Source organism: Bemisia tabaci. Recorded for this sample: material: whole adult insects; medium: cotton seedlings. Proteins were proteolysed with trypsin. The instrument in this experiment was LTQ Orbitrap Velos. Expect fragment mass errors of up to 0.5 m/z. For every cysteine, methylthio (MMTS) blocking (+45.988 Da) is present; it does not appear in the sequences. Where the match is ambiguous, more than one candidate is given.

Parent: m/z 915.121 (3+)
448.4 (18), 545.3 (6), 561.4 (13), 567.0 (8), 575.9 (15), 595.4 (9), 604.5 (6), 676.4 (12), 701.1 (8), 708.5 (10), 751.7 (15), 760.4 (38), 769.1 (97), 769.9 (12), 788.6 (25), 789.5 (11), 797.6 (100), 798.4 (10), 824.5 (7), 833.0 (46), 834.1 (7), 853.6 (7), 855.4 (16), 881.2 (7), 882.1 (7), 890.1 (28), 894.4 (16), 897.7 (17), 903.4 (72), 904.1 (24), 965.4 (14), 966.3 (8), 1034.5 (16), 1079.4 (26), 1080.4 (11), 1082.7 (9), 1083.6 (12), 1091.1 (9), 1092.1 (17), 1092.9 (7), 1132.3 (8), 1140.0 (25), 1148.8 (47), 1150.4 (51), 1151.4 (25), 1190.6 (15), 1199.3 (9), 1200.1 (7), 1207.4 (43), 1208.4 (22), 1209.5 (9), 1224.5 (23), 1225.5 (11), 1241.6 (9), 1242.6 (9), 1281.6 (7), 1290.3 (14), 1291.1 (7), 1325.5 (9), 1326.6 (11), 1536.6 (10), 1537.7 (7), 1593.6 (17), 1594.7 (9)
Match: HTGPGILSMANAGPNTN(-17.03)GSQFFITTVK
Confidence: 0.35
Close rivals: HTGPGILSMANAGPNTNGSQ(-17.03)FFITTVK, 0.25; HTGPGILSMANAGPN(-17.03)TNGSQFFITTVK, 0.15
The doubt is over which residue is modified.
Observed mass: 2742.341 Da
Interpreted peaks (first sequence):
mz,ion
561.4,y5
708.5,y6
855.4,y7
1224.5,y11
1325.5,y12
1536.6,y14
769.1,y14^2
1593.6,y15
797.6,y15^2
833.0,y16^2
890.1,y17^2
1034.5,y20^2
1091.1,y21^2
676.4,b7
894.4,b9
965.4,b10
1079.4,b11
1150.4,b12
575.9,b12^2
1207.4,b13
604.5,b13^2
760.4,b16^2
1092.1,b22^2
1148.8,b23^2
1199.3,b24^2
545.3,b6-H2O
1132.3,b12-H2O
595.4,b13-H2O^2
1290.3,b26-H2O^2
966.3,b10+i
1080.4,b11+i
1151.4,b12+i
1208.4,b13+i
1225.5,y11+i
1537.7,y14+i
1594.7,y15+i